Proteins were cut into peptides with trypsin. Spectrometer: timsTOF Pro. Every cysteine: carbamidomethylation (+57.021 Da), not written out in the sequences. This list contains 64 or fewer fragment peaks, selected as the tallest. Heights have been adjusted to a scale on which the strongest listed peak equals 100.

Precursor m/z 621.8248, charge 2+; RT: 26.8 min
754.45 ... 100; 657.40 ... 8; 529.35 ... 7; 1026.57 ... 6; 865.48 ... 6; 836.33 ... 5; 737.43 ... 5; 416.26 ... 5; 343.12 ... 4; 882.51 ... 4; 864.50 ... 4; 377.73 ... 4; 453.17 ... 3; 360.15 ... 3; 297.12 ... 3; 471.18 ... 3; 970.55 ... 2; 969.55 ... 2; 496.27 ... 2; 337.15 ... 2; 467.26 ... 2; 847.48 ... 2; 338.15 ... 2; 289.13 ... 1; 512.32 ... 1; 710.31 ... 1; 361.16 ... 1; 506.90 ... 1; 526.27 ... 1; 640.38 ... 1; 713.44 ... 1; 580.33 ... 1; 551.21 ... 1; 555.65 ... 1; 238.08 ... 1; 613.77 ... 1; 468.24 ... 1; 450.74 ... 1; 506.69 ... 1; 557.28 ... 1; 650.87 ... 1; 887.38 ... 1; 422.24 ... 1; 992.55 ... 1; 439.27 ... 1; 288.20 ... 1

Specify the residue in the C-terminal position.
Arginine (R)

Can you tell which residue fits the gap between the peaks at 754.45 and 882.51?
They sit 128.06 apart, and that matches glutamine (Q) (residue mass 128.06).

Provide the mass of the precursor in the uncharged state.
Computed: 1241.635 Da. Method: (m/z − 1.00728) × 2.

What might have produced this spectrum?
ESGSQPQLQIR (0.99)

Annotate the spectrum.
y2 +IR: 288.20
y3 +Q: 416.26
y4 +L: 529.35
y5 +Q: 657.40
y6 +P: 754.45
y6^2+: 377.73
y7 +Q: 882.51
y8 +S: 969.55
y9 +G: 1026.57
y4-NH3: 512.32
y5-NH3: 640.38
y6-NH3: 737.43
y7-NH3: 865.48
b4-H2O: 343.12
b5-H2O: 471.18
int QPQL: 467.26
y8 isotope: 970.55